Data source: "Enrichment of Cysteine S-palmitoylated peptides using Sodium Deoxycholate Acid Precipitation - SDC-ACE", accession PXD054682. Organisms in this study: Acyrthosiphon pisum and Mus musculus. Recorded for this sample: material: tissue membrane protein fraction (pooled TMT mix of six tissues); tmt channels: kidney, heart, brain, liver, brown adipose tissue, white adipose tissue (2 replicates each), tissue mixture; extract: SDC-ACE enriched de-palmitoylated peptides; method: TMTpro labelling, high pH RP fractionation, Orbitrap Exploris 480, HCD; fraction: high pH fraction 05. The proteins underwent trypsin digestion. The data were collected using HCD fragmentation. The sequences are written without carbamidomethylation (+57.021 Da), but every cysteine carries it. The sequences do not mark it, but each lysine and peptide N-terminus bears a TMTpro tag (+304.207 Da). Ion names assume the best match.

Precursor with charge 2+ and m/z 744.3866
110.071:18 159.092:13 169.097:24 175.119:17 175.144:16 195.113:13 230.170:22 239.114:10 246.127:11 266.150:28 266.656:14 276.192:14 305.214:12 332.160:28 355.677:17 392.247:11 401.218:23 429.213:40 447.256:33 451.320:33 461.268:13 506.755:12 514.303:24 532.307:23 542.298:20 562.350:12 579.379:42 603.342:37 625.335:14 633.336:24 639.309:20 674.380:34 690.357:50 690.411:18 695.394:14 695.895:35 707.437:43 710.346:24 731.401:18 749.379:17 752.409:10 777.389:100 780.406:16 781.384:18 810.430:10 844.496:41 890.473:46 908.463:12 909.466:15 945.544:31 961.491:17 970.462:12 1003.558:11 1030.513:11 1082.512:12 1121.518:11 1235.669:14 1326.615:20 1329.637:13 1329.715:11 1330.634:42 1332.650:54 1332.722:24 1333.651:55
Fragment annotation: [(175.119, "y1 +R"), (749.379, "y6"), (1082.512, "y9 +FGE"), (810.430, "b5"), (970.462, "b6 +C"), (305.214, "intact tag")]
Best match: TFGEACLMVR [highly likely, 90%]
Formula: C58[13C]7H107N15[15N]2O18S2; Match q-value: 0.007; Protein match: Small ribosomal subunit protein mS29 (Dap3, Q9ER88); Species: Mus musculus